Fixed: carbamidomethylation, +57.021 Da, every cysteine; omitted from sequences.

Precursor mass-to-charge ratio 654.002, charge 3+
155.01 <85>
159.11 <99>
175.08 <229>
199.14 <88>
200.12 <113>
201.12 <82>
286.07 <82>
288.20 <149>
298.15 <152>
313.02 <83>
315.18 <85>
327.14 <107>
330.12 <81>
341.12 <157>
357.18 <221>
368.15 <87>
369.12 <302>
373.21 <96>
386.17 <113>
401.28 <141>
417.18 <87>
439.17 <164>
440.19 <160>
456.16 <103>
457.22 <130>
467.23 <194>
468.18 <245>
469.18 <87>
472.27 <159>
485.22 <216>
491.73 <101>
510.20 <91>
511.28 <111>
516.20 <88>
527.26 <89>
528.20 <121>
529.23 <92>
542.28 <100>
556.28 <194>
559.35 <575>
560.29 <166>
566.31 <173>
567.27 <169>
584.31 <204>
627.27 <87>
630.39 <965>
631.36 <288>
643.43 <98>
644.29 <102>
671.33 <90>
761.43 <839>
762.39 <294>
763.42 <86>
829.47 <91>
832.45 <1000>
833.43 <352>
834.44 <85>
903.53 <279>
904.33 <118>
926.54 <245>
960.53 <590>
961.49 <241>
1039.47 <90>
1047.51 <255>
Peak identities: 175.08 = y_1 +R, 288.20 = y_2 +L, 401.28 = y_3 +L, 472.27 = y_4 +A, 559.35 = y_5 +S, 630.39 = y_6 +A, 761.43 = y_7 +M, 832.45 = y_8 +A, 903.53 = y_9 +A, 960.53 = y_10 +G, 1047.51 = y_11 +S, 200.12 = b_2 +QA, 315.18 = b_3 +D, 386.17 = b_4 +A, 485.22 = b_5 +V, 584.31 = b_6 +V, 671.33 = b_7 +S, 542.28 = y_5-NH3, 368.15 = b_4-H2O, 369.12 = b_4-NH3, 467.23 = b_5-H2O, 468.18 = b_5-NH3, 566.31 = b_6-H2O, 1039.47 = b_12-H2O, 457.22 = b_10 2+ or a_5, 469.18 = b_5-NH3 isotope, 560.29 = y_5 isotope, 631.36 = y_6 isotope, 762.39 = y_7 isotope, 833.43 = y_8 isotope, 904.33 = y_9 isotope, 961.49 = y_10 isotope
Best match: QADAVVSAGNSGAAMASALLR
Certainty: 99%
Modified residues: none | Chemical formula: C80H138N26O29S | Backbone bonds with an ion: 17 of 20 | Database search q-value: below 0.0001 | Protein match: Phosphate acyltransferase (plsX, Q114K1) | Position in protein: 97-117 | Taxon: Trichodesmium erythraeum

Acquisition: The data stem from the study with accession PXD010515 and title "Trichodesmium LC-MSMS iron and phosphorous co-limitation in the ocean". The sample derives from Trichodesmium erythraeum IMS101. Sample conditions: strain: IMS101. Protein cleavage by trypsin. Spectra were acquired on Orbitrap Fusion. Fragment masses are of low resolution, good to about 0.5 m/z.